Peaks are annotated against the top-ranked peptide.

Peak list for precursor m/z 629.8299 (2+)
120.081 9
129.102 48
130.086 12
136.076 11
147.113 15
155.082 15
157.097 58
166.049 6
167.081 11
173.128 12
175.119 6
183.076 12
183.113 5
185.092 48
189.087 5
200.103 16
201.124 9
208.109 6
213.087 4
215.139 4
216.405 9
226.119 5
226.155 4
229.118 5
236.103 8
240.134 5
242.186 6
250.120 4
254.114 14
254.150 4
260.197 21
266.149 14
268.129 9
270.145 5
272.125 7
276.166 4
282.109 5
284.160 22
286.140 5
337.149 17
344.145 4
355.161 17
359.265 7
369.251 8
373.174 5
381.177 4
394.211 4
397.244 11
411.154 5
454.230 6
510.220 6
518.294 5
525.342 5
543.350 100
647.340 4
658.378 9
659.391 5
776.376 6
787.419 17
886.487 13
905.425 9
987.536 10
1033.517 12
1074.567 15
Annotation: y5 543.35, a2 157.10, b2 185.09, y1-H2O 129.10, PSV internal 284.16, y2 260.20, y7 787.42, b4-H2O 355.16, y1 147.11, y10 1074.57, PSV-H2O internal 266.15, b3-H2O 254.11, y8 886.49, TV-CO internal 173.13, y1-NH3 130.09, b2-H2O 167.08, PSVL internal 397.24, y9 987.54, y6 658.38, PST-H2O internal 268.13, TV internal 201.12, b3 272.13, y3 359.27, b5-H2O 454.23, y2-H2O 242.19, PST internal 286.14, VE internal 229.12, y5-H2O 525.34, b4 373.17, TV-H2O internal 183.11, ST internal 189.09, VED internal 344.15, DP internal 213.09, y7++ 394.21
Best candidate: SPSTVEDPSVLK
Chance of being right: 99%
Other contenders: none close
PTMs: none | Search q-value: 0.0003 | Precursor neutral mass: 1257.645 Da

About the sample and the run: Digestion of the proteins employed trypsin. Instrument for these spectra: Q Exactive.